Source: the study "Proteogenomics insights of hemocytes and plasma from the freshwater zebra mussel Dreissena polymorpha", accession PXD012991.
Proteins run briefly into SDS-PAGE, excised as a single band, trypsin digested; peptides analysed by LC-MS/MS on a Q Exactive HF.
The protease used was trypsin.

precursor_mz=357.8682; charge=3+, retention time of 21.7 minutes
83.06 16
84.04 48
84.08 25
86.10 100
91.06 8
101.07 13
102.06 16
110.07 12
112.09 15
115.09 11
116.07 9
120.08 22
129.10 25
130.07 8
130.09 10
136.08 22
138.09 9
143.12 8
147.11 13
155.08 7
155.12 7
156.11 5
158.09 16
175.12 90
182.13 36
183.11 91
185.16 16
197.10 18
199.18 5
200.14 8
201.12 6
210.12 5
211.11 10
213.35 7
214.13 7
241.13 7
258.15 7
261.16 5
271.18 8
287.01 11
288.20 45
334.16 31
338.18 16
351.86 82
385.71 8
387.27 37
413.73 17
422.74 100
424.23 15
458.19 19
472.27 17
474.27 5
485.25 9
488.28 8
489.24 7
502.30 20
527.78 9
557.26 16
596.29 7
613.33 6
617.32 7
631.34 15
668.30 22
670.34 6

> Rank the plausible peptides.
- QVGREDVIR [0.99]

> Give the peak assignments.
84.04 (imm. E-H2O), 86.10 (imm. L/I), 101.07 (a1), 102.06 (imm. E), 112.09 (imm. R-NH3), 158.09 (y1-NH3), 175.12 (y1), 200.14 (a2), 210.12 (b2-H2O), 211.11 (b2-NH3), 214.13 (GR internal), 271.18 (y2-NH3), 288.20 (y2), 334.16 (b6-H2O²⁺), 351.86 (p-H2O³⁺), 385.71 (y6-NH3²⁺), 387.27 (y3), 413.73 (y7-H2O²⁺), 422.74 (y7²⁺), 424.23 (b4-NH3), 472.27 (y8²⁺), 502.30 (y4), 613.33 (y5-H2O), 631.34 (y5), 668.30 (b6-NH3)

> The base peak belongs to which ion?
The ion observed at m/z 422.74 is y7²⁺. It represents the last 7 residues (GREDVIR), charge 2+.

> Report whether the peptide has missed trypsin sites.
Missed cleavages: 1; C-terminal to R4.

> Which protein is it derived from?
Ankyrin (DPMN_032705, A0A9D4RI74), residues 579 to 587.